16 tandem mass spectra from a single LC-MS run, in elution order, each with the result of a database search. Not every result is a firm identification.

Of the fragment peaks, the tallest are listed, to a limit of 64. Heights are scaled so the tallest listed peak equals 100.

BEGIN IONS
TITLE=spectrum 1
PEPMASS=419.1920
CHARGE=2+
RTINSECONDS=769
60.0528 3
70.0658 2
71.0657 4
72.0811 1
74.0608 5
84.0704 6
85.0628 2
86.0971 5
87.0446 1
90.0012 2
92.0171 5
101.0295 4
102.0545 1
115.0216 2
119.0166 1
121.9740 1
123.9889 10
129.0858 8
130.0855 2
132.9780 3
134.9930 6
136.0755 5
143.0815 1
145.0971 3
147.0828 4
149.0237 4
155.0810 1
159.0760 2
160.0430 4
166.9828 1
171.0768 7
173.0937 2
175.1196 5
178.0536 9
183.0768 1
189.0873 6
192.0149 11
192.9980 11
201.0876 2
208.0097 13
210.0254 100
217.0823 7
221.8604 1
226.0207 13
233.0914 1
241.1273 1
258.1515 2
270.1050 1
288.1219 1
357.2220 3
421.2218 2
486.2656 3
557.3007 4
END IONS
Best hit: TDAEVM(+15.99)R
Certainty: highly likely
Elemental formula: C32H56N10O14S
Theoretical neutral mass: 836.3698 Da
Order not shown by the fragments: T1-D2, V5-M6
Assigned peaks: 72.0811 = Imm-V, 74.0608 = a1+, 102.0545 = Imm-E, 175.1196 = y1+, 189.0873 = a2+, 217.0823 = b2+, 270.1050 = b3-H2O+, 288.1219 = b3+, 357.2220 = y3-CH4SO+, 421.2218 = y3+, 486.2656 = y4-CH4SO+, 557.3007 = y5-CH4SO+

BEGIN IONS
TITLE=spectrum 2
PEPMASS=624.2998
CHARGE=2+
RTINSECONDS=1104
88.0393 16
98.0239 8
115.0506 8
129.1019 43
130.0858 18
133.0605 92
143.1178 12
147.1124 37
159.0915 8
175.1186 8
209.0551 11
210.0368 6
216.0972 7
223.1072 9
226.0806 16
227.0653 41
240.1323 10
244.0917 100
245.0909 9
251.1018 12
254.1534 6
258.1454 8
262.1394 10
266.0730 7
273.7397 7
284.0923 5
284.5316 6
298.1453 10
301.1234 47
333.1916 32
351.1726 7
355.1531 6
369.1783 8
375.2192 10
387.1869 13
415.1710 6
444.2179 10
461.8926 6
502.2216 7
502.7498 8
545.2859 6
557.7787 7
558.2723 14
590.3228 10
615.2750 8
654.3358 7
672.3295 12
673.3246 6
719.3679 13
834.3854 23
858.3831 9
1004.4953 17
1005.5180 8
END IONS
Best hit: DQGIDEKEWK
Certainty: almost certain
Elemental formula: C54H82N14O20
Theoretical neutral mass: 1246.5830 Da
Order not shown by the fragments: D1-Q2, G3-I4, K7-E8
Assigned peaks: 88.0393 = a1+, 129.1019 = y1-H2O+, 130.0858 = y1-NH3+, 147.1124 = y1+, 159.0915 = Imm-W, 216.0972 = a2+, 226.0806 = b2-H2O+, 227.0653 = b2-NH3+, 240.1323 = int EK-H2O, 244.0917 = b2+, 258.1454 = int EK, 284.0923 = b3-NH3+, 333.1916 = y2+, 387.1869 = int EKE, 444.2179 = y3-H2O+, 502.7498 = y8++, 557.7787 = y9-H2O++, 558.2723 = y9-NH3++, 590.3228 = y4+, 719.3679 = y5+, 834.3854 = y6+, 1004.4953 = y8+

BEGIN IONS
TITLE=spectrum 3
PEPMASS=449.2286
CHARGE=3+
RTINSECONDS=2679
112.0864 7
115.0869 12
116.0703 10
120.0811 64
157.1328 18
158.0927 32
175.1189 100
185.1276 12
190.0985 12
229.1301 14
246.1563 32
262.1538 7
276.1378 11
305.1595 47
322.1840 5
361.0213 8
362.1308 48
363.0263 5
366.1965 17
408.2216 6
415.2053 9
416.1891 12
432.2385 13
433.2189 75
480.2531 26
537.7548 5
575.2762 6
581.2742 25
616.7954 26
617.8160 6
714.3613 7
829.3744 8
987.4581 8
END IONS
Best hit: IASDIDRAEEAR
Certainty: almost certain
Elemental formula: C54H92N18O22
Theoretical neutral mass: 1344.6634 Da
Order not shown by the fragments: I5-D6, A8-E10
Assigned peaks: 112.0864 = Imm-R-NH3, 157.1328 = a2+, 158.0927 = y1-NH3+, 175.1189 = y1+, 185.1276 = b2+, 229.1301 = y2-NH3+, 246.1563 = y2+, 366.1965 = y6++, 480.2531 = y8++, 537.7548 = y9++, 575.2762 = y5+, 581.2742 = y10++, 616.7954 = y11++, 714.3613 = y6-NH3+, 829.3744 = y7-NH3+

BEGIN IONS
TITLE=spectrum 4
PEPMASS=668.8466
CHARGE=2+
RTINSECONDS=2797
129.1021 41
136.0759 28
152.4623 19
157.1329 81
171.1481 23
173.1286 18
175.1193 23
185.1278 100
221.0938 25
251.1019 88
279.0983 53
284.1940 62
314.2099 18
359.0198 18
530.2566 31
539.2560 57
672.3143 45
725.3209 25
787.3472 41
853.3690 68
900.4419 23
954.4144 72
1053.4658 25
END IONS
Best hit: AIVVTGAADNYSR
Certainty: almost certain
Elemental formula: C57H93N17O20
Theoretical neutral mass: 1335.6783 Da
Order not shown by the fragments: A1-I2, G6-A7, A8-D9, N10-S12
Assigned peaks: 136.0759 = Imm-Y, 157.1329 = a2+, 175.1193 = y1+, 185.1278 = b2+, 251.1019 = int YS, 284.1940 = b3+, 539.2560 = y4+, 725.3209 = y6+, 853.3690 = y8+, 954.4144 = y9+

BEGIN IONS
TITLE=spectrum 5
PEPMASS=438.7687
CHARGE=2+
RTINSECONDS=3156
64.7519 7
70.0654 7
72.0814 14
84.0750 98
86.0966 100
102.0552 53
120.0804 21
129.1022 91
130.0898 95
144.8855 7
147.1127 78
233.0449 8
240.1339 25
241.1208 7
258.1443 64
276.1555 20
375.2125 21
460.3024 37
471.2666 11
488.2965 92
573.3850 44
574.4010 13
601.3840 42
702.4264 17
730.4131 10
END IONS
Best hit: RFALIEK
Certainty: almost certain
Elemental formula: C41H69N11O10
Theoretical neutral mass: 875.5229 Da
Order not shown by the fragments: R1-A3
Assigned peaks: 86.0966 = Imm-L/I, 102.0552 = Imm-E, 120.0804 = Imm-F, 129.1022 = y1-H2O+, 147.1127 = y1+, 258.1443 = y2-H2O+, 276.1555 = y2+, 375.2125 = b3+, 460.3024 = a4+, 471.2666 = b4-NH3+, 488.2965 = b4+, 573.3850 = a5+, 601.3840 = b5+, 702.4264 = y6-H2O+, 730.4131 = b6+

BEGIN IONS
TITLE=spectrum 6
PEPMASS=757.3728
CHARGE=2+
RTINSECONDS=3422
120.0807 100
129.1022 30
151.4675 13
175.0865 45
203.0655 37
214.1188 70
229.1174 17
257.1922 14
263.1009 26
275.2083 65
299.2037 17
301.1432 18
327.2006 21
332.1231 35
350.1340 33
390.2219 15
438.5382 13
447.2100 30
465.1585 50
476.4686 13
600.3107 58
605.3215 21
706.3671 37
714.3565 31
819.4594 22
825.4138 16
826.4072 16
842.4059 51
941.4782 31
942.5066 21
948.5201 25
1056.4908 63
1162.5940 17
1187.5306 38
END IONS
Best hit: GGVIMDVQNPEQAR
Certainty: almost certain
Elemental formula: C62H104N20O22S
Theoretical neutral mass: 1512.7355 Da
Order not shown by the fragments: G1-V3, P10-R14
Assigned peaks: 214.1188 = b3+, 327.2006 = b4+, 600.3107 = y5+, 714.3565 = y6+, 842.4059 = y7+, 941.4782 = y8+, 1056.4908 = y9+, 1187.5306 = y10+
Likely co-fragmented peptide: DSFDVELTSAGDKK (2+, m/z 756.36): 203.0655 = b2+, 275.2083 = y2+, 350.1340 = b3+, 465.1585 = b4+, 605.3215 = y6+, 706.3671 = y7+, 819.4594 = y8+, 1162.5940 = y11+

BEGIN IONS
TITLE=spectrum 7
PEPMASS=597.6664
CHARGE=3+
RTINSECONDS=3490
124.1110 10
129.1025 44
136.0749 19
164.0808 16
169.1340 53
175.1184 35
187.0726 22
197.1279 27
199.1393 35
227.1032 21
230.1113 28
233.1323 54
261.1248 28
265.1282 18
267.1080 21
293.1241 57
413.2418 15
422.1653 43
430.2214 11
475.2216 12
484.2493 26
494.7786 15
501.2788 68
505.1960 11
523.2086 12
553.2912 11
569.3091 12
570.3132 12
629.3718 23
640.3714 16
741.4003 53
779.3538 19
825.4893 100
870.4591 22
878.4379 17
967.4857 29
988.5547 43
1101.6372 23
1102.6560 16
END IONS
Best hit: M(+15.99)LTTQVIYPVKPASAR
Certainty: highly likely
Elemental formula: C80H135N21O23S
Theoretical neutral mass: 1789.9760 Da
Order not shown by the fragments: M1-L2, T3-V6, P9-V10, P12-A15
Assigned peaks: 136.0749 = Imm-Y, 175.1184 = y1+, 197.1279 = b2-CH4SO+, 230.1113 = int ASA, 233.1323 = a2+, 261.1248 = b2+, 484.2493 = y5-NH3+, 494.7786 = y9++, 501.2788 = y5+, 629.3718 = y6+, 825.4893 = y8+, 988.5547 = y9+, 1101.6372 = y10+

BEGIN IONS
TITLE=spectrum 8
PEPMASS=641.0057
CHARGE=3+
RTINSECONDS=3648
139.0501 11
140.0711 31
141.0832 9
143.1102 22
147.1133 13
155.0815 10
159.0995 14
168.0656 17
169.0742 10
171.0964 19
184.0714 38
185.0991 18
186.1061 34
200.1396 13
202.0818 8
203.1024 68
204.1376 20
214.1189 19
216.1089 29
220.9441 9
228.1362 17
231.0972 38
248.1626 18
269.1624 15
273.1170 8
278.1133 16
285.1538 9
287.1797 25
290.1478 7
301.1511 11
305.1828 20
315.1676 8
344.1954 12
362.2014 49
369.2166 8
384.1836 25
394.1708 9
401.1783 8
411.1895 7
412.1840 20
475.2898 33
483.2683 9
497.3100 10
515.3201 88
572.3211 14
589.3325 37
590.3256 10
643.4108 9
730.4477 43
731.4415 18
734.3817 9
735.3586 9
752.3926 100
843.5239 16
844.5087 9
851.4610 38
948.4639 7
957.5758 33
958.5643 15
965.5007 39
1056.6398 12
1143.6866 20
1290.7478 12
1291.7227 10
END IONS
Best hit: TENTGQFSVNISKPGITK
Certainty: almost certain
Elemental formula: C83H137N23O29
Theoretical neutral mass: 1919.9953 Da
Order not shown by the fragments: T1-E2, N3-Q6, P14-I16
Assigned peaks: 147.1133 = y1+, 203.1024 = a2+, 231.0972 = b2+, 248.1626 = y2+, 301.1511 = int SVN, 369.2166 = int PGIT, 401.1783 = int NTGQ, 497.3100 = y5-H2O+, 515.3201 = y5+, 643.4108 = y6+, 730.4477 = y7+, 843.5239 = y8+, 957.5758 = y9+, 1056.6398 = y10+, 1143.6866 = y11+, 1290.7478 = y12+
Likely co-fragmented peptide: GSGLNVYNLGTGK (2+, m/z 640.34): 202.0818 = b3+, 305.1828 = y3+, 315.1676 = b4+, 362.2014 = y4+, 475.2898 = y5+, 589.3325 = y6+, 752.3926 = y7+, 851.4610 = y8+

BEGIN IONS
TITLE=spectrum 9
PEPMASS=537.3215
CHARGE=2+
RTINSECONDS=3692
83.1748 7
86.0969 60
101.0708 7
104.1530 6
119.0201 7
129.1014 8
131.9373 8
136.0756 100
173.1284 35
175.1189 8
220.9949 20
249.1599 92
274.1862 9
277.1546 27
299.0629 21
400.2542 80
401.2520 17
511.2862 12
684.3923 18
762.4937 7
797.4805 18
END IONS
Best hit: YLLGVQPGVK
Certainty: more likely than not
Next best: YILGVQPGVK [less likely]
I/L variants: identical fragment masses.
Assigned peaks (best match): 86.0969 = Imm-L/I, 101.0708 = Imm-Q, 129.1014 = y1-H2O+, 136.0756 = Imm-Y, 249.1599 = a2+, 277.1546 = b2+, 400.2542 = y4+, 511.2862 = y5-NH3+, 684.3923 = y7+, 797.4805 = y8+

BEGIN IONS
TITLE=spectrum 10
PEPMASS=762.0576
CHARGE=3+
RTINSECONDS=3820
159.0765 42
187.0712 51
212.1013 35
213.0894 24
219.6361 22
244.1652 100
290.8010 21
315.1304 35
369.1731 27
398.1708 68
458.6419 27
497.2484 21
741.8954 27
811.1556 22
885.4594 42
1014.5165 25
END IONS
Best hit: DAQTVTADGKHFELAANIGTPK
Certainty: about even
Assigned peaks: 159.0765 = a2+, 187.0712 = b2+, 244.1652 = y2+, 315.1304 = b3+, 398.1708 = b4-H2O+, 741.8954 = y14++, 885.4594 = y17++

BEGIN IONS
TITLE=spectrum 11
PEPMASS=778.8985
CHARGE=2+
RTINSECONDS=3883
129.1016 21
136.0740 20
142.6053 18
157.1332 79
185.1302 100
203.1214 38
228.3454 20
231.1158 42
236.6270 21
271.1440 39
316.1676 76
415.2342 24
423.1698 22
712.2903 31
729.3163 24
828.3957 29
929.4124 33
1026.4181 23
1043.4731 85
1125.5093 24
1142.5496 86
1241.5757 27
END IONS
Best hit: AIMVVNTVNYYNR
Certainty: highly likely
Elemental formula: C69H109N19O20S
Theoretical neutral mass: 1555.7817 Da
Order not shown by the fragments: A1-I2, N6-T7, V8-R13
Assigned peaks: 136.0740 = Imm-Y, 157.1332 = a2+, 185.1302 = b2+, 203.1214 = int MV-CO, 231.1158 = int MV, 316.1676 = b3+, 415.2342 = b4+, 828.3957 = y6+, 1043.4731 = y8+, 1142.5496 = y9+

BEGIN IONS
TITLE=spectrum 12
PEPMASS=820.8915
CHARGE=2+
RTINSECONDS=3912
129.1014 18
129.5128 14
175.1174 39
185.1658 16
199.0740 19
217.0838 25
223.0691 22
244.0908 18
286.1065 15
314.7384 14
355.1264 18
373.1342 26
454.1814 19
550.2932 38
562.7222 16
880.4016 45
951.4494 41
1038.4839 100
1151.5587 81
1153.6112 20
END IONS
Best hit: SSSEVLSATNDVFER
Certainty: highly likely
Elemental formula: C68H109N19O28
Theoretical neutral mass: 1639.7689 Da
Order not shown by the fragments: S1-V5, T9-D11, V12-E14
Assigned peaks: 175.1174 = y1+, 244.0908 = b3-H2O+, 373.1342 = b4-H2O+, 550.2932 = y4+, 880.4016 = y7+, 951.4494 = y8+, 1038.4839 = y9+, 1151.5587 = y10+

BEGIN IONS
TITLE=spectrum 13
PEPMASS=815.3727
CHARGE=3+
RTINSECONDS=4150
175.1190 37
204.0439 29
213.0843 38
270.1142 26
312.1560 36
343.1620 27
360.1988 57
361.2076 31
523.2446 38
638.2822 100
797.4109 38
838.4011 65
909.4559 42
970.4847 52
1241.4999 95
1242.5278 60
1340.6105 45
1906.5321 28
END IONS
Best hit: QETSIPDVYAVGDC(+57.02)ATVYDNAR
Certainty: highly likely
Elemental formula: C103H158N28O39S
Theoretical neutral mass: 2443.0962 Da
Order not shown by the fragments: Q1-A10, G12-C14, T16-V17, Y18-D19, N20-A21
Assigned peaks: 175.1190 = y1+, 312.1560 = int PDV, 343.1620 = int AVGD, 360.1988 = y3+, 638.2822 = y5+, 838.4011 = y7+, 909.4559 = y8+, 1241.4999 = y11+, 1340.6105 = y12+

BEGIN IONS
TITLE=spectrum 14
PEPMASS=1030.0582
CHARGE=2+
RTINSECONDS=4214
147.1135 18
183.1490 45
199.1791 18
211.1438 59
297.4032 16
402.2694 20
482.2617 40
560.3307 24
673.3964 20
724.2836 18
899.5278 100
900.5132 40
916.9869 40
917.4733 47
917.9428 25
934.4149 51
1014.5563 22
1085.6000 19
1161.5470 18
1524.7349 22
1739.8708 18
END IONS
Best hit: LIPIVGDEHADPELGTGVVK
Certainty: highly likely
Elemental formula: C92H151N23O30
Theoretical neutral mass: 2058.0997 Da
Order not shown by the fragments: P3-H9, P12-L14, G15-T16, G17-V19
Assigned peaks: 147.1135 = y1+, 199.1791 = a2+, 402.2694 = y4+, 482.2617 = int PIVGD, 560.3307 = y6+, 899.5278 = y9+, 916.9869 = y18++, 1014.5563 = y10+, 1085.6000 = y11+

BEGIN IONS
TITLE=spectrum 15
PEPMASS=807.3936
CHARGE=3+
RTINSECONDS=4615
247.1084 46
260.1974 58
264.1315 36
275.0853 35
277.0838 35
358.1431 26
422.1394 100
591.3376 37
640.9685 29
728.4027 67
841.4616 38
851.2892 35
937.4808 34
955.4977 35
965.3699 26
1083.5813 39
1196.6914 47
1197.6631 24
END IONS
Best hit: QYM(+15.99)EEDGIELLQNIHTTEIK
Certainty: highly likely
Elemental formula: C104H166N26O38S
Theoretical neutral mass: 2419.1577 Da
Order not shown by the fragments: Q1-L11, Q12-I14, T16-E18, I19-K20
Assigned peaks: 260.1974 = y2+, 264.1315 = a2+, 277.0838 = int M(+15.99)E, 422.1394 = b3-NH3+, 591.3376 = y5+, 728.4027 = y6+, 851.2892 = b7-H2O+, 965.3699 = b8-NH3+, 1083.5813 = y9+

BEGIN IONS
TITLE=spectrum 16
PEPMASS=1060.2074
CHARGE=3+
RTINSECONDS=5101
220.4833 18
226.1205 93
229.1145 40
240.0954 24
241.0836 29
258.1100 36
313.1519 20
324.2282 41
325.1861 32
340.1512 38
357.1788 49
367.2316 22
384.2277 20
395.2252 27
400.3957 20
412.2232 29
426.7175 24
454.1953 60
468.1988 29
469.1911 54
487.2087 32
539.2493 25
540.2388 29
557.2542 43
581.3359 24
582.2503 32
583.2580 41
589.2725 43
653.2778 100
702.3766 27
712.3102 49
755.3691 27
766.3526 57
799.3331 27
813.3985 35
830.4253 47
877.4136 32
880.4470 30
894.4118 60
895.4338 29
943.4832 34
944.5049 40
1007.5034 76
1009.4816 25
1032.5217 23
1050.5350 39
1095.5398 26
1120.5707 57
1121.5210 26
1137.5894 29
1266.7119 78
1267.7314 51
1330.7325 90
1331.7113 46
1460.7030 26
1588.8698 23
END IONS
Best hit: QEVEAPTPVVSPQVEEEPLLIQLAQC(+57.02)M(+15.99)K
Certainty: highly likely
Elemental formula: C138H228N34O47S2
Theoretical neutral mass: 3177.5938 Da
Order not shown by the fragments: Q1-E2, E4-A5, P6-T7, P8-V10, P12-E17, P18-L19, A24-K28
Assigned peaks: 226.1205 = int PQ, 240.0954 = b2-H2O+, 241.0836 = b2-NH3+, 258.1100 = b2+, 313.1519 = int SPQ, 324.2282 = int PLL, 325.1861 = int PQV, 340.1512 = b3-NH3+, 357.1788 = b3+, 412.2232 = int VSPQ, 469.1911 = b4-NH3+, 487.2087 = int VEEE, 539.2493 = b5-H2O+, 540.2388 = b5-NH3+, 557.2542 = b5+, 581.3359 = int PTPVVS, 653.2778 = y5+, 755.3691 = b7+, 766.3526 = y6+, 830.4253 = y7-CH4SO+, 894.4118 = y7+, 1007.5034 = y8+, 1032.5217 = b10-H2O+, 1050.5350 = b10+, 1120.5707 = y9+, 1137.5894 = b11+, 1330.7325 = y11+

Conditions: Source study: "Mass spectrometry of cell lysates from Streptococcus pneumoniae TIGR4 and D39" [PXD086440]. The study covers Streptococcus pneumoniae TIGR4 and Streptococcus pneumoniae D39. Recorded for this sample: strain: TIGR4; genotype: wild type; material: cell lysate; extract: size-exclusion fractions 4-5, >10 kDa, SDS-PAGE band. enzyme=trypsin. Note that the instrument was Q Exactive HF.